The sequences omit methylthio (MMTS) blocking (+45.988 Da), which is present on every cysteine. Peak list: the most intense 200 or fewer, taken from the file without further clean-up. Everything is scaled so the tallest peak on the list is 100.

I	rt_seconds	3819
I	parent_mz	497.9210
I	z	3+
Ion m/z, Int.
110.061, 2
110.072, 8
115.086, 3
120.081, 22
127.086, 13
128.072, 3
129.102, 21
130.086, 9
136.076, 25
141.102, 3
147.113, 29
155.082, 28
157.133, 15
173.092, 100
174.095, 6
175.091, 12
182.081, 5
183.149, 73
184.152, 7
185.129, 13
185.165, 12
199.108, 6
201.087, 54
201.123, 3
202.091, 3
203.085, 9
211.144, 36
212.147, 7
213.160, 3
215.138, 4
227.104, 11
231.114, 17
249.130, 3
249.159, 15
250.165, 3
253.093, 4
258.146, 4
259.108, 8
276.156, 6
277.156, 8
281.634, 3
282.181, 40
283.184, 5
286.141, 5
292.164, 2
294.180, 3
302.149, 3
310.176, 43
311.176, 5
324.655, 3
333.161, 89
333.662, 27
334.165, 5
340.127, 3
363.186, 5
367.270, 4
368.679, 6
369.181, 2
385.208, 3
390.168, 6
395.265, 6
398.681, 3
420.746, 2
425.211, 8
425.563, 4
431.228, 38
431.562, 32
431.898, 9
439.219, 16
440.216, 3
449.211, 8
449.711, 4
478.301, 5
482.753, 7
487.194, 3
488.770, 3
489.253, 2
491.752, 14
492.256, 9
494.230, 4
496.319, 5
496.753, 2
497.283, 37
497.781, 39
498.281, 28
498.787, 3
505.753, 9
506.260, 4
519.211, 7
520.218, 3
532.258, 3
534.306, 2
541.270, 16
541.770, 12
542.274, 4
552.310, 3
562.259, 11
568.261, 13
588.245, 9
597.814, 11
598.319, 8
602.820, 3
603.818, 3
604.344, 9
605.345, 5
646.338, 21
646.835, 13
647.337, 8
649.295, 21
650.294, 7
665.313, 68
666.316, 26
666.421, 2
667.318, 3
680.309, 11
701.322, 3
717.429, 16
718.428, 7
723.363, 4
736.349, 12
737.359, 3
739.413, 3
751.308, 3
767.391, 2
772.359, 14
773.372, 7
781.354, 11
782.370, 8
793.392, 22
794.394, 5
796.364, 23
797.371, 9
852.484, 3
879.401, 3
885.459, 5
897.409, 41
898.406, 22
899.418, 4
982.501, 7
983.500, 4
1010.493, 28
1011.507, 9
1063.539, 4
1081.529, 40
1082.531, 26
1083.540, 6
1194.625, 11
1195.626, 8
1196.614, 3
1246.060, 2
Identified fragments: 147.113: y1; 310.176: y2; 562.259: y4; 281.634: y4++; 649.295: y5; 796.364: y6; 398.681: y6++; 897.409: y7; 449.211: y7++; 1010.493: y8; 505.753: y8++; 1081.529: y9; 541.270: y9++; 1194.625: y10; 597.814: y10++; 646.338: y11++; 431.228: y11+++; 201.087: b2; 129.102: y1-H2O; 130.086: y1-NH3; 292.164: y2-H2O; 390.168: y6-NH3++; 879.401: y7-H2O; 532.258: y9-H2O++; 173.092: a2; 282.181: int PLA; 340.127: int SHD; 395.265: int PLAL; 487.194: int FSHD; 110.072: immonium H; 120.081: immonium F; 136.076: immonium Y; 174.095: a2 iso1; 202.091: b2 iso1; 283.184: int PLA iso1; 311.176: y2 iso1; 431.562: y11+++ iso1; 431.898: y11+++ iso2; 449.711: y7++ iso1; 541.770: y9++ iso1; 542.274: y9++ iso2; 598.319: y10++ iso1; 646.835: y11++ iso1; 647.337: y11++ iso2; 650.294: y5 iso1; 797.371: y6 iso1; 898.406: y7 iso1; 1082.531: y9 iso1; 1083.540: y9 iso2; 1195.626: y10 iso1
Putative peptide: AEPLALTFSHDYK, 99%
Elemental formula: C69H102N16O21
Precursor mass error: +0.4 ppm
Bonds covered: 10 of 12
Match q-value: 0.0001
From protein: Apolipoprotein B-100 (Apob, Q7TMA5)
Residues: 1904-1916
Observed mass: 1490.741 Da
Probable second peptide in the scan: AMLWMSEK [z=2] - 203.085: b2; 276.156: y2; 363.186: y3; 494.230: y4; 680.309: y5; 793.392: y6

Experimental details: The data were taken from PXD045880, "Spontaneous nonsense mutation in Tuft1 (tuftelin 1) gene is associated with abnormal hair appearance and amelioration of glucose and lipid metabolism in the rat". The material is from Rattus norvegicus. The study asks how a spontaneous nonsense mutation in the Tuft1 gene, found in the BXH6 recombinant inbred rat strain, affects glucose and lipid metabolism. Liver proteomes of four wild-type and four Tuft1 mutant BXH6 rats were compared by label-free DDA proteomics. The digesting enzyme was trypsin. Fragment spectra were generated by HCD and measured on Orbitrap Exploris 480.